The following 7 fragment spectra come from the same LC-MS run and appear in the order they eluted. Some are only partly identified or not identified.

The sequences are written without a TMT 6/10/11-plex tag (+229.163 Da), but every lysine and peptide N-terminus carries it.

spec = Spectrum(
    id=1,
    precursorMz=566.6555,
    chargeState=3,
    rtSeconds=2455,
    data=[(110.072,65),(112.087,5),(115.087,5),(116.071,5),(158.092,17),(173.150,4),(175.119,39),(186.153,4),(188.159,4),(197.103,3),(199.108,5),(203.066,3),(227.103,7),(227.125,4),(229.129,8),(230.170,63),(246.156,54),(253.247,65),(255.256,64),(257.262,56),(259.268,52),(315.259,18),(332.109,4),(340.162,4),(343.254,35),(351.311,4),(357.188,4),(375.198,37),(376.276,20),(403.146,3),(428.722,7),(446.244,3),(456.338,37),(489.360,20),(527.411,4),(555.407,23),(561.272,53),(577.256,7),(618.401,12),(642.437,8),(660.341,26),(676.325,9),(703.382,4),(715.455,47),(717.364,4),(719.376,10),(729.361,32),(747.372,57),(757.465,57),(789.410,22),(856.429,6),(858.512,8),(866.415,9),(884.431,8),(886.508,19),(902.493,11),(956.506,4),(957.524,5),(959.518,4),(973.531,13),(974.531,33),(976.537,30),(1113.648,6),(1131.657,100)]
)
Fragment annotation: y1 at 376.28, y2 at 489.36, y3 at 618.40, y4 at 715.46, b2 at 446.24, b3 at 561.27, b4 at 660.34, b5 at 747.37, b6 at 884.43, b5-H2O at 729.36, b6-H2O at 866.42, a5 at 719.38, H immonium at 110.07, intact tag at 230.17
Best match: SEDVSHVPEIK
Reliability: 0.99
Other candidates: none
Modifications: only the fixed ones
Share of listed intensity explained: 31%
Peptide ends: one end was not made by the enzyme

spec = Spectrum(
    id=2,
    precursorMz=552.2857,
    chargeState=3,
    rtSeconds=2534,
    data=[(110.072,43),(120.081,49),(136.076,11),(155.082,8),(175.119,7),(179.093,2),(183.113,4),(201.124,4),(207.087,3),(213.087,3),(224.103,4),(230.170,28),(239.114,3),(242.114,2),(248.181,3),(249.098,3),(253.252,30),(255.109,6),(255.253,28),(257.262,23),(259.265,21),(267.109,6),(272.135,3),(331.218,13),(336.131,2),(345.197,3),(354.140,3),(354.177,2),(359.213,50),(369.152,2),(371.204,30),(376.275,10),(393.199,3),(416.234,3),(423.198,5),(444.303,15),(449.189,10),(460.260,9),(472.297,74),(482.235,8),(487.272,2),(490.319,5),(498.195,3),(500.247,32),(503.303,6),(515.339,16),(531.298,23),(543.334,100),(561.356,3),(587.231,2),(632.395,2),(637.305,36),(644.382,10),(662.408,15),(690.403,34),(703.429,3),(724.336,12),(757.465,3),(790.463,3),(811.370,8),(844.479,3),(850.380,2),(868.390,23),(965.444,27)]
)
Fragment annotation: y1 at 175.12, y2 at 272.14, y3 at 371.20, y4 at 500.25, y5 at 637.31, y6 at 724.34, y7 at 811.37, y8 at 868.39, y9 at 965.44, b1 at 359.21, b2 at 472.30, b3 at 543.33, b4 at 690.40, b6 at 844.48, y2-NH3 at 255.11, y3-NH3 at 354.18, y4-H2O at 482.24, y4-NH3^2 at 242.11, y8-H2O at 850.38, a1 at 331.22, a2 at 444.30, a3 at 515.34, a4 at 662.41, PG internal at 155.08, HE-CO internal at 239.11, HE-H2O internal at 249.10, HE internal at 267.11, SHE-H2O internal at 336.13, SHE internal at 354.14, GSSH internal at 369.15, H immonium at 110.07, F immonium at 120.08, intact tag at 230.17
Best match: ELAFPGSSHEVD[Dehydrated]R
Reliability: 0.90
Other candidates: none
Modifications: dehydration on D12
Share of listed intensity explained: 73%

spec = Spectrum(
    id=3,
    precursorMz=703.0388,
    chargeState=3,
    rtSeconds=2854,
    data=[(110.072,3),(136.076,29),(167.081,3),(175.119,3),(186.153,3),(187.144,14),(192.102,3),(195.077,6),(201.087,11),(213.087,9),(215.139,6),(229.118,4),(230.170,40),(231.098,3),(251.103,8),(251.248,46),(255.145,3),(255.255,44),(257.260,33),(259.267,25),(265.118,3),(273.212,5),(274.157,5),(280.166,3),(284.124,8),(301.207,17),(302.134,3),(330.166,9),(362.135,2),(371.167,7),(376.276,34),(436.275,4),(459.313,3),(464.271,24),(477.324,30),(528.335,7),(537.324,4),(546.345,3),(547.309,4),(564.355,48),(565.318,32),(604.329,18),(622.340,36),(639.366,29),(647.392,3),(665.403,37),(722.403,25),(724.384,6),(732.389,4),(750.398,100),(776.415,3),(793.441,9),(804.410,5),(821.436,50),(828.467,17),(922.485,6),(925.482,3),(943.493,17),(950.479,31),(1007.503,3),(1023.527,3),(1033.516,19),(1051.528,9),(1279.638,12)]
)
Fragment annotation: y1 at 376.28, y2 at 477.32, y3 at 564.36, y4 at 665.40, y5 at 828.47, y6 at 943.49, b1 at 301.21, b2 at 464.27, b3 at 565.32, b4 at 622.34, b5 at 750.40, b6 at 821.44, b7 at 950.48, b8 at 1051.53, b10 at 1279.64, y2-H2O at 459.31, y3-H2O at 546.35, y4-H2O at 647.39, y6-H2O at 925.48, b3-H2O at 547.31, b4-H2O at 604.33, b5-H2O at 732.39, b6-NH3 at 804.41, b8-H2O at 1033.52, a1 at 273.21, a2 at 436.28, a3 at 537.32, a5 at 722.40, a6 at 793.44, a7 at 922.49, a8 at 1023.53, TL-CO internal at 187.14, AE internal at 201.09, ET-H2O internal at 213.09, TL internal at 215.14, LD internal at 229.12, ET internal at 231.10, YT internal at 265.12, AET-H2O internal at 284.12, AET internal at 302.13, TLD internal at 330.17, Y immonium at 136.08, intact tag at 230.17
Best match: AYTGQAETLDYTSTK
Reliability: 0.99
Other candidates: none
Modifications: only the fixed ones
Share of listed intensity explained: 75%
Peptide ends: one end was not made by the enzyme

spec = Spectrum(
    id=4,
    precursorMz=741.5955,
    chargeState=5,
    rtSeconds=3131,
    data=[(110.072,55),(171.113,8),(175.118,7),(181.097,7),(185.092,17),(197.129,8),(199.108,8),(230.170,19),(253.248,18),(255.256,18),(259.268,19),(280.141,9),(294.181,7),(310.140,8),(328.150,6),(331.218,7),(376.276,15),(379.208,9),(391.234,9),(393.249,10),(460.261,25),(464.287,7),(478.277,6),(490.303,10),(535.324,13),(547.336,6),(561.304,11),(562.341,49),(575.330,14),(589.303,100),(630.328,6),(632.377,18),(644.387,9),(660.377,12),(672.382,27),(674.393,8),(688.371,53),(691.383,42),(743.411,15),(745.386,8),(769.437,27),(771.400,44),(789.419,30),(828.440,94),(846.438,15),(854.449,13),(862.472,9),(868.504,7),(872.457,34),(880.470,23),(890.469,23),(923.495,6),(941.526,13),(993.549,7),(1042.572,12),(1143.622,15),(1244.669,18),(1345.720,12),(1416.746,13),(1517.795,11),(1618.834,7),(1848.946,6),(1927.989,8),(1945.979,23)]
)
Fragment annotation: y1 at 376.28, y3 at 562.34, y4 at 691.38, y5 at 828.44, y6 at 941.53, y7 at 1042.57, y8 at 1143.62, y9 at 1244.67, y10 at 1345.72, y11 at 1416.75, y12 at 1517.80, y15 at 1848.95, y16 at 1945.98, b1 at 331.22, b2 at 460.26, b3 at 589.30, b4 at 688.37, b5 at 789.42, b6 at 890.47, y16-H2O at 1927.99, b6-H2O at 872.46, a3 at 561.30, a4 at 660.38, a6 at 862.47, VA internal at 171.11, TP-H2O internal at 181.10, PV internal at 197.13, TP internal at 199.11, AAH internal at 280.14, PPV internal at 294.18, PTE-H2O internal at 310.14, PTE internal at 328.15, VAAH internal at 379.21, PPPV internal at 391.23, PPVV internal at 393.25, PPVVA internal at 464.29, PPPVV internal at 490.30, PPVVAA internal at 535.32, PVVAAH internal at 575.33, H immonium at 110.07, intact tag at 230.17
Best match: TEEVTTPPPVVAAHVPTETTATTTTIHEGEK via the M+1 peak
Reliability: 0.99
Other candidates: none
Modifications: only the fixed ones
Share of listed intensity explained: 72%

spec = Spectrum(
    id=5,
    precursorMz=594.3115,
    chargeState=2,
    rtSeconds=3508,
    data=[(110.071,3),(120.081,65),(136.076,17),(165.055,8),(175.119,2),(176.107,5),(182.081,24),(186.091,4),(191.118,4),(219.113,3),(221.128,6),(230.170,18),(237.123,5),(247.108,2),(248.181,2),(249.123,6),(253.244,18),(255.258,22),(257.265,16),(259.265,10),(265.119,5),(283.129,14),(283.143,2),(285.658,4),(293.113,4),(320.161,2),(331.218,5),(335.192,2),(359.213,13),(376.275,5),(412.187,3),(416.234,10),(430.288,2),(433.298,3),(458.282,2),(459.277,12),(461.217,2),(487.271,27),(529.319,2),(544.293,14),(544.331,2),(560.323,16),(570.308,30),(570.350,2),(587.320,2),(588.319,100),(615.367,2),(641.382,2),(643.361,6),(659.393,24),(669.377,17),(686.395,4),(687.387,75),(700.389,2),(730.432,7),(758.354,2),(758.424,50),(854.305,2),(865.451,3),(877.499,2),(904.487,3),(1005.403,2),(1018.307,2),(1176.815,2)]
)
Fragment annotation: y1 at 182.08, y2 at 283.13, b1 at 359.21, b2 at 416.23, b3 at 487.27, b4 at 588.32, b5 at 687.39, b6 at 758.42, y2-H2O at 265.12, y3-H2O at 412.19, b4-H2O at 570.31, b5-H2O at 669.38, a1 at 331.22, a3 at 459.28, a4 at 560.32, a5 at 659.39, a6 at 730.43, AF-CO internal at 191.12, AF internal at 219.11, FT-CO internal at 221.13, FT internal at 249.12, AFT internal at 320.16, F immonium at 120.08, Y immonium at 136.08, intact tag at 230.17
Best match: EGATVAFTY
Reliability: 0.99
Other candidates: none
Modifications: only the fixed ones
Share of listed intensity explained: 76%
Peptide ends: one end was not made by the enzyme

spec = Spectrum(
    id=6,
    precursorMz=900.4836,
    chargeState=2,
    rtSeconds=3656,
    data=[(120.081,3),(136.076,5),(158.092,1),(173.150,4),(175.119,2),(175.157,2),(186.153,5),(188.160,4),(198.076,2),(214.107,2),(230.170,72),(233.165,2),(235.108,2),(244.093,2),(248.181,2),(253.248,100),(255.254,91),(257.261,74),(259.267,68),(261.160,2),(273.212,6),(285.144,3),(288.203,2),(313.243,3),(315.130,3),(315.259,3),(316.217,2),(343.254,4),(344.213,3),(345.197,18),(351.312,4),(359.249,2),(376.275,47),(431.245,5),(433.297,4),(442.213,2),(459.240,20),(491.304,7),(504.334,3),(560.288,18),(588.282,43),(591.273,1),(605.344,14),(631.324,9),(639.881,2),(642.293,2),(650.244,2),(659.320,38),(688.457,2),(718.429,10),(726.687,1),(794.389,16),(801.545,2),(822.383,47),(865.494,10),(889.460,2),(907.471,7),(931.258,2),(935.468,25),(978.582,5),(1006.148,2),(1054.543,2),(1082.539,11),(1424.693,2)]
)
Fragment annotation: y1 at 376.28, y2 at 491.30, y3 at 605.34, y4 at 718.43, y5 at 865.49, y6 at 978.58, b1 at 345.20, b2 at 459.24, b3 at 588.28, b4 at 659.32, b5 at 822.38, b6 at 935.47, b7 at 1082.54, b10 at 1424.69, y1-NH3 at 359.25, b2-NH3 at 442.21, b4-NH3 at 642.29, a2 at 431.25, a3 at 560.29, a4 at 631.32, a5 at 794.39, a6 at 907.47, a7 at 1054.54, NEA internal at 315.13, F immonium at 120.08, Y immonium at 136.08, intact tag at 230.17
Best match: N[Deamidated]NEAYLFINDK
Reliability: 0.55
Other candidates: NN[Deamidated]EAYLFINDK (0.40)
Too few site-determining ions to place the modification firmly.

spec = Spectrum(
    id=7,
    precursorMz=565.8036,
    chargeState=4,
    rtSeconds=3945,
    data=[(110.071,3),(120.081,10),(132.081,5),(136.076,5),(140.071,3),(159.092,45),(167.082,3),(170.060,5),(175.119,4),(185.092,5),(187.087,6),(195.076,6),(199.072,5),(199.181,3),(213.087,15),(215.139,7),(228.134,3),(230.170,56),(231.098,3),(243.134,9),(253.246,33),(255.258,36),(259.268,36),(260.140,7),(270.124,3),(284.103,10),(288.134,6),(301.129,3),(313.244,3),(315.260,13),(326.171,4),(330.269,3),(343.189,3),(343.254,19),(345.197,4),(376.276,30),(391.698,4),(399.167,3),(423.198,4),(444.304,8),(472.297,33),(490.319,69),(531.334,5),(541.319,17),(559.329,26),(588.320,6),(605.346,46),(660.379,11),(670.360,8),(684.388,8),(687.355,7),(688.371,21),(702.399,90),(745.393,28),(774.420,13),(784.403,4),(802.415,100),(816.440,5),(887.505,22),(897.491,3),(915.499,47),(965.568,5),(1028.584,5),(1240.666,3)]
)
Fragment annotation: y1 at 376.28, y2 at 490.32, y3 at 605.35, y4 at 702.40, y5 at 816.44, b1 at 343.25, b2 at 472.30, b3 at 559.33, b4 at 688.37, b5 at 745.39, b6 at 802.42, b7 at 915.50, b8 at 1028.58, y3-NH3 at 588.32, y4-H2O at 684.39, y4-NH3^2 at 343.19, b3-H2O at 541.32, b4-H2O at 670.36, b6-H2O at 784.40, b7-H2O at 897.49, b10-H2O at 1240.67, a1 at 315.26, a2 at 444.30, a3 at 531.33, a4 at 660.38, a6 at 774.42, a7 at 887.51, PN[Deamidated]-CO internal at 185.09, PN[Deamidated] internal at 213.09, IE-CO internal at 215.14, GGL internal at 228.13, ET internal at 231.10, IE internal at 243.13, TW-CO internal at 260.14, TW-H2O internal at 270.12, TW internal at 288.13, WN internal at 301.13, W immonium at 159.09, intact tag at 230.17
Best match: IESEGGLIETWNPN[Deamidated]NK
Reliability: 0.99
Other candidates: none
Modifications: deamidation on N14
Share of listed intensity explained: 79%

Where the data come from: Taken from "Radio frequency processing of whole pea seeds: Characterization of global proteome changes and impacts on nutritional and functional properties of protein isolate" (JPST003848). This sample is of Lathyrus oleraceus subsp. oleraceus origin. The proteins were cleaved with trypsin. Spectra from Q Exactive.